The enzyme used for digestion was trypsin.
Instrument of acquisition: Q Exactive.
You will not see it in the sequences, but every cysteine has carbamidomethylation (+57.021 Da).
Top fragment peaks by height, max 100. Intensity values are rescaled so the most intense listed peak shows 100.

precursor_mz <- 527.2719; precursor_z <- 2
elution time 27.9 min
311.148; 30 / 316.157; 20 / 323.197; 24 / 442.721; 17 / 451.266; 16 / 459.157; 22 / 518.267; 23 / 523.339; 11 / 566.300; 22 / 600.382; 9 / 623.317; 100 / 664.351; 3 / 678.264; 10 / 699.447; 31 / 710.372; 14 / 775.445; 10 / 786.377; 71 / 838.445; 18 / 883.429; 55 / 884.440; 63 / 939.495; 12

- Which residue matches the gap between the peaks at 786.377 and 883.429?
  The match is proline (P): gap 97.052, residue mass 97.053.

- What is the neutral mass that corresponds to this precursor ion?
  1052.529 Da [(m/z − 1.00728) × 2].

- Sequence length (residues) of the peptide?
  9 residues.

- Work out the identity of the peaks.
  - y3 +YLR, 451.266
- y5 +GD, 623.317
- y6 +Y, 786.377
- y7 +P, 883.429
- parent-H2O^2, 518.267

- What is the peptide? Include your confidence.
  AVPYGDYLR - 99%

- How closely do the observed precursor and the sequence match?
  m/z (calc) = 527.2718; error = +0.1 ppm.